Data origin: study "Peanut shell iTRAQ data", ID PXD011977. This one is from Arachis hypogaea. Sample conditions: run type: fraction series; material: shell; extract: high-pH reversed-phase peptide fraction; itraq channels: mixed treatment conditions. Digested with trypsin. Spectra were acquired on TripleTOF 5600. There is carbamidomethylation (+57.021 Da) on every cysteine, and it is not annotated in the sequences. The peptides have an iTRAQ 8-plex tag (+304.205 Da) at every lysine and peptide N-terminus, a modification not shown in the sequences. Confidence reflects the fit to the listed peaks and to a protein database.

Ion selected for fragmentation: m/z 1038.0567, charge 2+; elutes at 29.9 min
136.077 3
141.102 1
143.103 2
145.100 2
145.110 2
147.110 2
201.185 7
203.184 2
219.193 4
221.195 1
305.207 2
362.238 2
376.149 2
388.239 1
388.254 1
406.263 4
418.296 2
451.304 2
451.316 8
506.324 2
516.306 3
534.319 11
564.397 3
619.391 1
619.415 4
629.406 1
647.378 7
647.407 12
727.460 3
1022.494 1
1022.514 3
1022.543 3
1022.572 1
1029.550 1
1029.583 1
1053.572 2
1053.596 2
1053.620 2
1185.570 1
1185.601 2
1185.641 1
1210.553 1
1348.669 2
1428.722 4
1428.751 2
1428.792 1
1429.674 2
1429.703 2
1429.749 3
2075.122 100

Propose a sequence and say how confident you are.
TQLPYDYYYLK
Posterior probability: 0.99
Not ruled out: -

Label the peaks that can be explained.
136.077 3 imm Y
141.102 1 ?
143.103 2 ?
145.100 2 ?
145.110 2 ?
147.110 2 ?
201.185 7 ?
203.184 2 ?
219.193 4 ?
221.195 1 ?
305.207 2 ?
362.238 2 ?
376.149 2 internal PYD
388.239 1 ?
388.254 1 ?
406.263 4 b1
418.296 2 ?
451.304 2 ?
451.316 8 y1
506.324 2 a2
516.306 3 b2-18
534.319 11 b2
564.397 3 y2
619.391 1 ?
619.415 4 a3
629.406 1 ?
647.378 7 ?
647.407 12 b3
727.460 3 y3
1022.494 1 ?
1022.514 3 ?
1022.543 3 b6
1022.572 1 ?
1029.550 1 precursor-17(2+)
1029.583 1 ?
1053.572 2 ?
1053.596 2 y5
1053.620 2 ?
1185.570 1 ?
1185.601 2 b7
1185.641 1 ?
1210.553 1 ?
1348.669 2 b8
1428.722 4 y8
1428.751 2 ?
1428.792 1 ?
1429.674 2 ?
1429.703 2 ?
1429.749 3 ?
2075.122 100 precursor

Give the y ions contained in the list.
y1, y2, y3, y5 and y8.

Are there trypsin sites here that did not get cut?
No site was missed.

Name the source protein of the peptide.
Transmembrane 9 superfamily member (Ahy_B09g095194, A0A444XD67), residues 139 to 149 (other genes whose proteins hold it: 2).